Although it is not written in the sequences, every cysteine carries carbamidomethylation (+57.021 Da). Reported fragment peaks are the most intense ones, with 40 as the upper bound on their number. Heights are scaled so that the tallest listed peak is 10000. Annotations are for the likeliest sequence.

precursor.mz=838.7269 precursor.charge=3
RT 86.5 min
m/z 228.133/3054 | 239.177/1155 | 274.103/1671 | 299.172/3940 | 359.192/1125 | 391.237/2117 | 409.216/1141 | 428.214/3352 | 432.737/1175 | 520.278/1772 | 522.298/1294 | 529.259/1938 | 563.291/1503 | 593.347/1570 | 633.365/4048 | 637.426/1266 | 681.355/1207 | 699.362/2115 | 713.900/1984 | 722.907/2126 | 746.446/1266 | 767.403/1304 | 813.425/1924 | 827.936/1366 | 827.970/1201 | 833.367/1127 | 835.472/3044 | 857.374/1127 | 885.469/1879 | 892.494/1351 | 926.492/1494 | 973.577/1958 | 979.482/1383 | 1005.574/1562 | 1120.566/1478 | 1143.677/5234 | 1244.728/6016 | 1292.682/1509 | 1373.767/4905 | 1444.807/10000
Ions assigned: 522.30 [y4], 593.35 [y5 +A], 767.40 [y7 +SS], 432.74 [y8^2 +P], 979.48 [y9 +D], 885.47 [b8]
Call: IDPFDLLAGEDFSDDPSSASLFR, very likely, 90%
PTMs: none; Chemical formula: C112H164N26O40; Bonds covered: 6 of 22; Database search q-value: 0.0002; Precursor neutral mass: 2513.159 Da; Stretches of unproven order: I1-A8, G9-D14, S20-R23

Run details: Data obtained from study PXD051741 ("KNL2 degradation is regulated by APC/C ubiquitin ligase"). The sample analysed here came from Arabidopsis thaliana. The digest was prepared with trypsin. What were the spectra measured on? maXis.